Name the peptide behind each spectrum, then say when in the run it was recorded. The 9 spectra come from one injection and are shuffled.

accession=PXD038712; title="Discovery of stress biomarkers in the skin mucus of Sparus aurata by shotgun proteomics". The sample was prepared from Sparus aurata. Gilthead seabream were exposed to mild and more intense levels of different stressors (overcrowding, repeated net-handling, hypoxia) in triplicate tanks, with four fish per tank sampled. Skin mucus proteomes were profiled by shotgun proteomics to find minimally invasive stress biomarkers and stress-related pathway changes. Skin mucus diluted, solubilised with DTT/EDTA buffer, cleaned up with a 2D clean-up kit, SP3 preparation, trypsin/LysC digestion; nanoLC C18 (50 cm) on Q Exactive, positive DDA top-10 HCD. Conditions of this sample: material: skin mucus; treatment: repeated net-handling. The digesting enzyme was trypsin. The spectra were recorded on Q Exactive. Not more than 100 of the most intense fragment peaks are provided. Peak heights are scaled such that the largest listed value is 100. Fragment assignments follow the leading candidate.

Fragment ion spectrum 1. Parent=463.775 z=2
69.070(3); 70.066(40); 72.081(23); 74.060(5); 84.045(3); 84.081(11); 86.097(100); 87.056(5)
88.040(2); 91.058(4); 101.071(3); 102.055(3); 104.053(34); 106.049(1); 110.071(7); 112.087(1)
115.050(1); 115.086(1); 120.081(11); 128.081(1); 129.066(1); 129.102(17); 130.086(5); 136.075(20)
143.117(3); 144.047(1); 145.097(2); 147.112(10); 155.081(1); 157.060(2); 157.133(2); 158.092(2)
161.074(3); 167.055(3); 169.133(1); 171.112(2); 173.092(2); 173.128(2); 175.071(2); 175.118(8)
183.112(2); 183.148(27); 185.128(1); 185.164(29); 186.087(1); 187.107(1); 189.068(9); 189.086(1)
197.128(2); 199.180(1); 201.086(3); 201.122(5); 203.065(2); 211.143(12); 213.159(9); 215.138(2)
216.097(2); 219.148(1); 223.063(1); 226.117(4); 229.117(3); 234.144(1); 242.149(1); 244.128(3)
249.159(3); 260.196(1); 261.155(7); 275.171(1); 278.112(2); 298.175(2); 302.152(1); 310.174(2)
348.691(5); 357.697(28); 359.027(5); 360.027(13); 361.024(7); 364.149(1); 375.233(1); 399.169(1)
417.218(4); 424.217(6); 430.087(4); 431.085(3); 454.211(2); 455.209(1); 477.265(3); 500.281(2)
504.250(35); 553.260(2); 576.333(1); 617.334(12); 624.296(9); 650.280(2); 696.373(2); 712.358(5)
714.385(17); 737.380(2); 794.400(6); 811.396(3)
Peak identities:
y1 175.118
y4 417.218
y5 504.250
y6 617.334
y7 714.385
y7++ 357.697
b2 213.159
y1-NH3 158.092
y7-H2O 696.373
y7-H2O++ 348.691
a2 185.164
int GG-CO 87.056
int GG 115.050
int VP-CO 169.133
int LS-CO 173.128
int LS-H2O 183.112
int PL-CO 183.148
int GQ 186.087
int VP 197.128
int LS 201.122
int PL 211.143
int PLS 298.175
immonium P 70.066
immonium V 72.081
immonium Q-NH3 84.045
immonium L/I 86.097
immonium Q 101.071
immonium R-NH3 112.087
Best hit: LVPLSGGQR
Match probability: 0.99
Close rivals: none in contention
RT: 34.6 min

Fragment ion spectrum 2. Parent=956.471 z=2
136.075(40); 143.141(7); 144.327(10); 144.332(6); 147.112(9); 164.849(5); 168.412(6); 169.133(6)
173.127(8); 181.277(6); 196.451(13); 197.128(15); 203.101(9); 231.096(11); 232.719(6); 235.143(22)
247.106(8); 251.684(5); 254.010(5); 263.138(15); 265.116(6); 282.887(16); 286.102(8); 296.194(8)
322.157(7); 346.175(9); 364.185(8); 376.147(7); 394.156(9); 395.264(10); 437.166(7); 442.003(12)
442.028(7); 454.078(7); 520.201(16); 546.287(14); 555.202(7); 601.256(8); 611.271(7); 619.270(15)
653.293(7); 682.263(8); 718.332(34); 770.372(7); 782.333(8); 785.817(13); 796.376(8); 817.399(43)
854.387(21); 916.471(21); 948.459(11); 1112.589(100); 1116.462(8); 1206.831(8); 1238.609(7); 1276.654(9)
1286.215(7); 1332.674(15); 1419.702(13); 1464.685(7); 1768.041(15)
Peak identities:
y1 147.112
y5 546.287
y7 718.332
y8 817.399
y9 916.471
y11 1112.589
y13 1332.674
y14 1419.702
b2 263.138
b3 364.185
b3-H2O 346.175
b6-H2O 619.270
b7-H2O 782.333
a2 235.143
int PV-CO 169.133
int PV 197.128
int TE-CO 203.101
int TE 231.096
int YT-H2O 247.106
int YT 265.116
int PVV 296.194
int YTE-H2O 376.147
int YTE 394.156
int PVVV 395.264
int ESGY 437.166
immonium Y 136.075
Best hit: VYTESGYPVVVGDNDAVK
Match probability: 0.99
Close rivals: none in contention
RT: 79.8 min

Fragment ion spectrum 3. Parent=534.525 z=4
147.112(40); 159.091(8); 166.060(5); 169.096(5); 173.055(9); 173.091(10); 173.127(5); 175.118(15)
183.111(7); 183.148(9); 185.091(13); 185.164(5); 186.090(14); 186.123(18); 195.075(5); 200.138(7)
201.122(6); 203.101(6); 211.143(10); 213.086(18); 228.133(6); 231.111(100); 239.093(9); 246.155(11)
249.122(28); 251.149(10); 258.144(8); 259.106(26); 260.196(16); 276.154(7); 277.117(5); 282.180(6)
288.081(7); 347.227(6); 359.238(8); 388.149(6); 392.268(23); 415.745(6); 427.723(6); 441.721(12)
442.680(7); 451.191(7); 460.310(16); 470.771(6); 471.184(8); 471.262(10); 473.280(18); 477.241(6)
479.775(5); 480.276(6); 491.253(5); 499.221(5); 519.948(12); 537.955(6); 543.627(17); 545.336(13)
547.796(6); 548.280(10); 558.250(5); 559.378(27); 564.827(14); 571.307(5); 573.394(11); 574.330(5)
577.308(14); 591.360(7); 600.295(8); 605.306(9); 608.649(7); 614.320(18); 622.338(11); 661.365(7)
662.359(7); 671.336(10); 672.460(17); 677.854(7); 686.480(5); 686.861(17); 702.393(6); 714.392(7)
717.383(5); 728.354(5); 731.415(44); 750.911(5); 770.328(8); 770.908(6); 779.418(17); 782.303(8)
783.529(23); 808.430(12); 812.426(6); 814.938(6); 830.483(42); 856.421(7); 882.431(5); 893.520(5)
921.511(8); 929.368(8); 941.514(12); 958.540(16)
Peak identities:
y1 147.112
y2 276.154
y4 545.336
y5 731.415
y6 830.483
y6++ 415.745
y7 958.540
y7++ 479.775
y9++ 564.827
y10++ 622.338
y11++ 686.861
y12++ 750.911
y13++ 779.418
y13+++ 519.948
y14++ 814.938
y14+++ 543.627
y15+++ 577.308
b2 277.117
y2-H2O 258.144
y5-NH3 714.392
y7-NH3 941.514
y7-H2O++ 470.771
y7-NH3++ 471.262
y11-H2O++ 677.854
y13-NH3++ 770.908
b2-H2O 259.106
b3-H2O 388.149
a2 249.122
immonium W 159.091
y7++ M+1 480.276
Best hit: EFETAGKEDGLQVWRIEK
Match probability: 0.99
Close rivals: none in contention
RT: 118.4 min

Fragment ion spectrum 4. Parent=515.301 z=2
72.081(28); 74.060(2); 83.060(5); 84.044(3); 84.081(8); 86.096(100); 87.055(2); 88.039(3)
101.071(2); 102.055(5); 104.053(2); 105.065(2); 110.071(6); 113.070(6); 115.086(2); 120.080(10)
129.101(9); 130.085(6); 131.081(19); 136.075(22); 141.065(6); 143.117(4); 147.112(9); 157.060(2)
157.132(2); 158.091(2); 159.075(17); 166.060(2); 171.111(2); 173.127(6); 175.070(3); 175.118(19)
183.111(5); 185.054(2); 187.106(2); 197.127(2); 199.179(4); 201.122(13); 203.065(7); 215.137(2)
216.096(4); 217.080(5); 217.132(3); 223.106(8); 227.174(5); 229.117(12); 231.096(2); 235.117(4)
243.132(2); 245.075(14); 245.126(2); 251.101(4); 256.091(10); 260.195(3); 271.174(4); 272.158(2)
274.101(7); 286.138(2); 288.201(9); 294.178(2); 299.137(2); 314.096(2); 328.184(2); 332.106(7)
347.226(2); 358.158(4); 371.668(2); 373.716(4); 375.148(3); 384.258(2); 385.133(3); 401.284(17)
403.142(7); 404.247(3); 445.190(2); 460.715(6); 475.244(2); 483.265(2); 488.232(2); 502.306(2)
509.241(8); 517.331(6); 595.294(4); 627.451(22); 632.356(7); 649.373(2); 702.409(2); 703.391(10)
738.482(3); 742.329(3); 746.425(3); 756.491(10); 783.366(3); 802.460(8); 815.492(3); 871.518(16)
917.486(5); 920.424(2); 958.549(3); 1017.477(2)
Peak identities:
y1 175.118
y2 288.201
y3 401.284
y5 627.451
y6 756.491
y7 871.518
y8 958.549
b2 159.075
b3 274.101
b4 403.142
y1-NH3 158.091
y2-NH3 271.174
y3-NH3 384.258
y6-H2O 738.482
b2-H2O 141.065
b3-H2O 256.091
b4-H2O 385.133
a2 131.081
a4 375.148
int SD-CO 175.070
int SD-H2O 185.054
int IL-CO 199.179
int SD 203.065
int EI-CO 215.137
int DE-CO 217.080
int IL 227.174
int EI 243.132
int DE 245.075
int SDE-H2O 314.096
int SDE 332.106
int DEI 358.158
int SDEI 445.190
immonium E-H2O 84.044
immonium L/I 86.096
immonium D 88.039
immonium E 102.055
Best hit: ASDEILLLR
Match probability: 0.99
Close rivals: none in contention
RT: 90.8 min

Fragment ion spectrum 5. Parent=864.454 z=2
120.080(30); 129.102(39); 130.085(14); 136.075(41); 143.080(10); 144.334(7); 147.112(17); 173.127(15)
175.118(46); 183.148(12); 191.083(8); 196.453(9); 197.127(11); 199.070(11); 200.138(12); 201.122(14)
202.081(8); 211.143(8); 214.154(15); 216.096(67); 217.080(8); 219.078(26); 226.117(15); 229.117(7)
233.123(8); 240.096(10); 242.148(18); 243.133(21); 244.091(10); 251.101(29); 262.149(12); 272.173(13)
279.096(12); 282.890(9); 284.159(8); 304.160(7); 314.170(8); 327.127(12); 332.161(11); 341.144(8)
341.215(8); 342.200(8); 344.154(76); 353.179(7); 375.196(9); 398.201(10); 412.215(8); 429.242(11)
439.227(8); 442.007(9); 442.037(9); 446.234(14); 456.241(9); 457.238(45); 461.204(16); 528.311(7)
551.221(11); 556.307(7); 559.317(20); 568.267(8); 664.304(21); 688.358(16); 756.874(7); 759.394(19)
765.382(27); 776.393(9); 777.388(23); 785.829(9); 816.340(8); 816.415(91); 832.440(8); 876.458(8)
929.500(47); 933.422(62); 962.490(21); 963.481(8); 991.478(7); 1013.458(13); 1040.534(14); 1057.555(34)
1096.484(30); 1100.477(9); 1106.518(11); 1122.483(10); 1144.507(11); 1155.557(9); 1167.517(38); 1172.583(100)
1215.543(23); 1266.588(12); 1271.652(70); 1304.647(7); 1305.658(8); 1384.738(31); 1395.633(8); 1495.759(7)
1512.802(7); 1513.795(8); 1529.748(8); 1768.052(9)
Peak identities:
y1 175.118
y2 304.160
y3 375.196
y4 446.234
y5 559.317
y6 688.358
y7 759.394
y8 816.415
y9 929.500
y10 1057.555
y11 1172.583
y12 1271.652
y13 1384.738
y14 1512.802
b2 216.096
b3 344.154
b4 457.238
b5 556.307
b10 1040.534
y11-NH3 1155.557
y14-NH3 1495.759
b2-NH3 199.070
b3-NH3 327.127
b4-H2O 439.227
a4 429.242
a5 528.311
int AA 143.080
int QL-CO 214.154
int QL 242.148
int EL 243.133
int DQ 244.091
int AEL 314.170
int QLV 341.215
int QLVD 456.241
y14 M+1 1513.795
Best hit: SQQLVDQLGAELAAER
Match probability: 0.99
Close rivals: none in contention
Another precursor seems to contribute: SMLEVAYPMENGMVR [z=2] - b2 219.078, b3 332.161, b4 461.204, y8 933.422, y9 1096.484, y10 1167.517, y11 1266.588, y12 1395.633
RT: 117.8 min

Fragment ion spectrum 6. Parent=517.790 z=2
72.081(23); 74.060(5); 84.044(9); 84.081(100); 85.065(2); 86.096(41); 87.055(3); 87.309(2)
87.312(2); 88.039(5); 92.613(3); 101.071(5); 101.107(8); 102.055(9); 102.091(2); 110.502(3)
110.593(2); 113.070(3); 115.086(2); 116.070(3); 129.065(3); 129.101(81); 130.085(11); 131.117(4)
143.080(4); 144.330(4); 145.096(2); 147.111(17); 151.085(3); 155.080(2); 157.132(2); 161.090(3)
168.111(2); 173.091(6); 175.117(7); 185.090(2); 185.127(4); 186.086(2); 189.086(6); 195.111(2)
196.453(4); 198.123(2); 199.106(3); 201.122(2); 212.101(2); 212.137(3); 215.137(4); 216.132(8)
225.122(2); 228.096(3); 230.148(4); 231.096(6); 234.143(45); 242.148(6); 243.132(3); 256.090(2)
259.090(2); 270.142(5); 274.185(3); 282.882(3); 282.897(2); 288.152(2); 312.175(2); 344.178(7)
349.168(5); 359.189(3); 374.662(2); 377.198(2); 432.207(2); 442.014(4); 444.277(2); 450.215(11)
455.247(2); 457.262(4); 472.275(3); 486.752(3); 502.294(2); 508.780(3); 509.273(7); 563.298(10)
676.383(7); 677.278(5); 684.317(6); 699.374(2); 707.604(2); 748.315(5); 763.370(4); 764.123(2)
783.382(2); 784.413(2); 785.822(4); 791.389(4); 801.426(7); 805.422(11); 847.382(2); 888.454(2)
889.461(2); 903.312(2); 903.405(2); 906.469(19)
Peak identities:
y1 147.111
y2 234.143
y3 349.168
y4 450.215
y5 563.298
y6 676.383
y7 805.422
y8 906.469
b2 230.148
b3 359.189
b4 472.275
b7 801.426
b8 888.454
y1-H2O 129.101
y1-NH3 130.085
y2-H2O 216.132
y4-H2O 432.207
b2-H2O 212.137
b4-NH3 455.247
a1 101.107
a4 444.277
prec-H2O++ 508.780
prec-NH3++ 509.273
int TEI 344.178
int TEII 457.262
immonium T 74.060
immonium E-H2O 84.044
immonium K-NH3 84.081
immonium L/I 86.096
immonium D 88.039
immonium E 102.055
b8 M+1 889.461
Best hit: KTEIITDSK
Match probability: 0.99
Close rivals: none in contention
RT: 20.8 min

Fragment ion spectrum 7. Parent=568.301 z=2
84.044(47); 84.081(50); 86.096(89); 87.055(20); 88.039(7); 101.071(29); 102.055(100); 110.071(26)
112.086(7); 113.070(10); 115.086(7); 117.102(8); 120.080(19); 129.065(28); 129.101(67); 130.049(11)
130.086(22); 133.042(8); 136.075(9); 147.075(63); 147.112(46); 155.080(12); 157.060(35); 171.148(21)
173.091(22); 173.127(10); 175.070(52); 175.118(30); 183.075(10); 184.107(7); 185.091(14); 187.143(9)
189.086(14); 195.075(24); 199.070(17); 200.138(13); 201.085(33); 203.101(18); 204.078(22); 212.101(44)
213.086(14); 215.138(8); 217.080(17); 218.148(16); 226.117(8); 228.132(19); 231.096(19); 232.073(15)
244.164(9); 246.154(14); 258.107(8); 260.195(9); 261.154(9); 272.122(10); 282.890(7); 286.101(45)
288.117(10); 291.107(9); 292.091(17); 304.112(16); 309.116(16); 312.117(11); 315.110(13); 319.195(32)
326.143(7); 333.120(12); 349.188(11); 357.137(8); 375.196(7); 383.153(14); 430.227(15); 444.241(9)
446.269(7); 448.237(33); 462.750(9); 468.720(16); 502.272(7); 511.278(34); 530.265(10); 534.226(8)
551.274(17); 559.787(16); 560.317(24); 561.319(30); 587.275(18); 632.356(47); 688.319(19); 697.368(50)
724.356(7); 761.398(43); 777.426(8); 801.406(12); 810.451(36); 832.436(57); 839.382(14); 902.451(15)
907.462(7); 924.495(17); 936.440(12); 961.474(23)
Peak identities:
y1 175.118
y2 246.154
y4 446.269
y5 560.317
y6 697.368
y6++ 349.188
y7 810.451
y8 924.495
y8++ 462.750
y9++ 511.278
b2 212.101
b3 326.143
b9 961.474
y8-NH3 907.462
y9-H2O++ 502.272
b2-NH3 195.075
b3-NH3 309.116
a1 87.055
a2 184.107
prec-NH3++ 559.787
immonium L/I 86.096
immonium H 110.071
immonium R-NH3 112.086
Best hit: NPNLHNSLAR
Match probability: 0.99
Close rivals: none in contention
RT: 26.4 min

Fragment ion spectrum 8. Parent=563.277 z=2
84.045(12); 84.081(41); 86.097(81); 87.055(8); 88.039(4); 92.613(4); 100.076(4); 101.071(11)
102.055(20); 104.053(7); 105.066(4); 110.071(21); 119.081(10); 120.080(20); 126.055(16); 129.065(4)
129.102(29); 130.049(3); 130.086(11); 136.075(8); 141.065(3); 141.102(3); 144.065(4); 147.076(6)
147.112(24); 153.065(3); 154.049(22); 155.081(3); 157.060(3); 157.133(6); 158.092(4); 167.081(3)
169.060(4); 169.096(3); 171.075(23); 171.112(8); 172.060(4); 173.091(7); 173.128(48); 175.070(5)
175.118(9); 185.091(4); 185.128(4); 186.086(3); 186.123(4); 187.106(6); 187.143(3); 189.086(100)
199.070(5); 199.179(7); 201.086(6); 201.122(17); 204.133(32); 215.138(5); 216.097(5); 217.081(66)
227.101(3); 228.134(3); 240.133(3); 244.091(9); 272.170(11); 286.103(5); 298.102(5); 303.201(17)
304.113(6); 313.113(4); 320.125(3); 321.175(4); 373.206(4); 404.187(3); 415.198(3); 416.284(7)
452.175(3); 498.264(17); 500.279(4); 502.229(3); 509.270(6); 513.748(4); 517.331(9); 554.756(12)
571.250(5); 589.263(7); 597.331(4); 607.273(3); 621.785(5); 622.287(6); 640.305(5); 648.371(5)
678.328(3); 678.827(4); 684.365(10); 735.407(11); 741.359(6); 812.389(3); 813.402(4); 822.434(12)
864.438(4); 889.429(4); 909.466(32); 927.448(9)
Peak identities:
y1 147.112
y2 204.133
y3 303.201
y4 416.284
y5 517.331
y6 648.371
y7 735.407
y8 822.434
y9 909.466
b2 217.081
b3 304.113
y1-H2O 129.102
y1-NH3 130.086
y2-H2O 186.123
y2-NH3 187.106
b2-H2O 199.070
b3-H2O 286.103
a2 189.086
prec-NH3++ 554.756
int SS-CO 147.076
int SS-H2O 157.060
int SS 175.070
int TL-CO 187.143
int TL 215.138
int SMT 320.125
immonium E-H2O 84.045
immonium K-NH3 84.081
immonium L/I 86.097
immonium E 102.055
immonium M 104.053
Best hit: SESSSMTLVGK
Match probability: 0.99
Close rivals: none in contention
RT: 35.5 min

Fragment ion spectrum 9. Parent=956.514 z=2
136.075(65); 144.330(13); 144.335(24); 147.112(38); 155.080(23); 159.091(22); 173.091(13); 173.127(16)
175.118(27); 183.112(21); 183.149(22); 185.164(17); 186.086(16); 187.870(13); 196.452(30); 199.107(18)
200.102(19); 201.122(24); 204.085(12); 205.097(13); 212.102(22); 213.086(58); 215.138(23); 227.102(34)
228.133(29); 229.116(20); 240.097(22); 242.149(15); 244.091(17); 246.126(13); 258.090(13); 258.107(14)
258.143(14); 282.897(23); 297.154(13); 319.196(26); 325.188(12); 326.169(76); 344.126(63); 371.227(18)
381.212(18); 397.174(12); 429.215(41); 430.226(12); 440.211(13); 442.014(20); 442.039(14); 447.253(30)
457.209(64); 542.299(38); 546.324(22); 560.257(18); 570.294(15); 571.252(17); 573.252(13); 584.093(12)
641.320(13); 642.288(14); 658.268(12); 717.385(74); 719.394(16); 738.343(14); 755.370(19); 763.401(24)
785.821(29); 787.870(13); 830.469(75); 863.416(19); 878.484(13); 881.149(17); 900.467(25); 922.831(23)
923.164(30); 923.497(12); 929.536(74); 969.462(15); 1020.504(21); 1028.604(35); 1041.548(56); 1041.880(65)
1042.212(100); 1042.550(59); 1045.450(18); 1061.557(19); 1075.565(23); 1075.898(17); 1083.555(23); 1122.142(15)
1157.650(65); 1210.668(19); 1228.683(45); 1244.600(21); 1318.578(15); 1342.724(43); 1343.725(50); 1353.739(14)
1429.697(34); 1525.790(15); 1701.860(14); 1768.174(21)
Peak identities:
y1 147.112
y3 319.196
y4 447.253
y5 546.324
y7 717.385
y8 830.469
y9 929.536
y10 1028.604
y11 1157.650
y12 1228.683
y13 1342.724
y16 1701.860
b3 326.169
b4 457.209
b5 570.294
b7 755.370
y2-NH3 201.122
y4-NH3 430.226
y12-H2O 1210.668
b7-NH3 738.343
a2 183.149
a4 429.215
a5 542.299
int PDM 344.126
int PDMLN 571.252
int PDMLNA 642.288
y13 M+1 1343.725
Best hit: LPDMLNAEVVLGNVQTAK
Match probability: 0.99
Close rivals: none in contention
RT: 138.2 min